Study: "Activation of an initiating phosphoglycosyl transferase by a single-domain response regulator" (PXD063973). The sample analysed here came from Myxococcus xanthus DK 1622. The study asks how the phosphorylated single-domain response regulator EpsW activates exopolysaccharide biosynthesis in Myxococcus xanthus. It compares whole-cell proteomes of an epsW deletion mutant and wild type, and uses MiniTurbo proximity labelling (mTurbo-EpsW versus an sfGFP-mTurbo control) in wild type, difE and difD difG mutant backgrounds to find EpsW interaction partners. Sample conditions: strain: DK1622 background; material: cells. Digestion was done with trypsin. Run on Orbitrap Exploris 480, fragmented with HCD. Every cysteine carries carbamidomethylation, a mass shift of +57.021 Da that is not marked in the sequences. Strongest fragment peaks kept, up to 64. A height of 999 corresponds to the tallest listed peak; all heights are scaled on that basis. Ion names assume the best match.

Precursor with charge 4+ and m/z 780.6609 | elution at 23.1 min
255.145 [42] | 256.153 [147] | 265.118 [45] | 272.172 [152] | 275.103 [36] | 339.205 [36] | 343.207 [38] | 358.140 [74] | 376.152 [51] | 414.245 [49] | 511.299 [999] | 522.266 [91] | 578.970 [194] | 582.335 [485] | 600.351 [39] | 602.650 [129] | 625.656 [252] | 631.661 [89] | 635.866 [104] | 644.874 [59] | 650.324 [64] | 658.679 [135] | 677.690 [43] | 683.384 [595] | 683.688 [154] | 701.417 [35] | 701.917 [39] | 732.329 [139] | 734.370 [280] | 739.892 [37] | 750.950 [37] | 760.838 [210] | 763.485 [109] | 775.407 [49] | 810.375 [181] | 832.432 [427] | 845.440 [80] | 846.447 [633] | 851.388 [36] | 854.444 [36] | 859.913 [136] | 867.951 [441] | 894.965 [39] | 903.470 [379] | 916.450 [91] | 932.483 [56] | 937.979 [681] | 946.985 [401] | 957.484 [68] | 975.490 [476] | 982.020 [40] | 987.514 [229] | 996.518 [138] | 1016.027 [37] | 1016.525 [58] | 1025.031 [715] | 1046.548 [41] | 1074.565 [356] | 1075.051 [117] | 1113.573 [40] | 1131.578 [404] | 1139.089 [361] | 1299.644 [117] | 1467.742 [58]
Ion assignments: 851.388 y7, 732.329 y13++, 760.838 y14++, 810.375 y15++, 859.913 y16++, 916.450 y17++, 763.485 b7, 644.874 b13++, 701.417 b14++, 750.950 b15++, 600.351 b12-H2O++, 635.866 b13-H2O++, 701.917 b14++ iso1
Candidate sequences:
* VTPRPVIPGAQTAIVVGPSGEEIHTDEHGR: 60%
Neutral mass: 3118.614 Da
Probably co-isolated: GQGPETTIVHHAAPAPVAASVGVEYTAPAAPR/4 at m/z 781.40, with 272.172 y2, 343.207 y3, 414.245 y4, 511.299 y5, 582.335 y6, 683.384 y7, 846.447 y8, 975.490 y9, 1074.565 y10, 1131.578 y11, 1299.644 b13, 1467.742 b15